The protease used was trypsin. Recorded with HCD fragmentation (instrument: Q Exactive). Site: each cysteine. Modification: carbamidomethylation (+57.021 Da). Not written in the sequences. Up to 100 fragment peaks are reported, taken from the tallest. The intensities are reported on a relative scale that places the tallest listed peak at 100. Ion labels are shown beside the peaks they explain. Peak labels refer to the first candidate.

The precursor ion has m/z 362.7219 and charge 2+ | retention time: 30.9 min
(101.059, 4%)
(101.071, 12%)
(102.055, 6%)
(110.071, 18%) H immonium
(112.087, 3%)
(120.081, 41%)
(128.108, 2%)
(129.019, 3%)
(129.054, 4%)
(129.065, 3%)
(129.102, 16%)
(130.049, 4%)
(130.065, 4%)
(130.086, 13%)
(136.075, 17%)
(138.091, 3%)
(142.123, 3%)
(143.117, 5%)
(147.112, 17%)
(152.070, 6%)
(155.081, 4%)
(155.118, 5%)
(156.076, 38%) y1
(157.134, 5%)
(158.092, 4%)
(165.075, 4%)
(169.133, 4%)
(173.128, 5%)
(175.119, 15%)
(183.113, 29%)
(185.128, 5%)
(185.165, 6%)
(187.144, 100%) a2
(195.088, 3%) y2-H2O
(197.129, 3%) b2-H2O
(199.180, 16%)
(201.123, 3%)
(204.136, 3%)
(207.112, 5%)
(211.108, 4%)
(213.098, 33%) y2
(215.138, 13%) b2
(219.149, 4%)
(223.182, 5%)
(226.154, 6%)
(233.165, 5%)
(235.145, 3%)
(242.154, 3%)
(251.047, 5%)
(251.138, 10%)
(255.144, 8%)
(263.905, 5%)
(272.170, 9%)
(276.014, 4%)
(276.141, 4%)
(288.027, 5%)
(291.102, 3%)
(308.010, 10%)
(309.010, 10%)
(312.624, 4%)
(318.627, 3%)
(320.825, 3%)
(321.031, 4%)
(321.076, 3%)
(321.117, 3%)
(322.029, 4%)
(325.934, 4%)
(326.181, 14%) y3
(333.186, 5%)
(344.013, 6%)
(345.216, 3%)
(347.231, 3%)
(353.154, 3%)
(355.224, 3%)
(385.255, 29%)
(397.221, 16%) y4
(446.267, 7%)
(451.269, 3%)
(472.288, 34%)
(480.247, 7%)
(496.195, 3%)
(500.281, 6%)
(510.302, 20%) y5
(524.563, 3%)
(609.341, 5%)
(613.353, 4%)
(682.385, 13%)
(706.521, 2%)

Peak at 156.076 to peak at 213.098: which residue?
The interval measures 57.022 and matches glycine (G), residue mass 57.021.

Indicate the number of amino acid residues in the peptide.
Its length is 7 residues.

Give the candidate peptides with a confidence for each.
TIIALGH
Reliability: secure, 98%

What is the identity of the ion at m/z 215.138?
m/z 215.138 is b2: the first 2 residues (TI), charge 1+.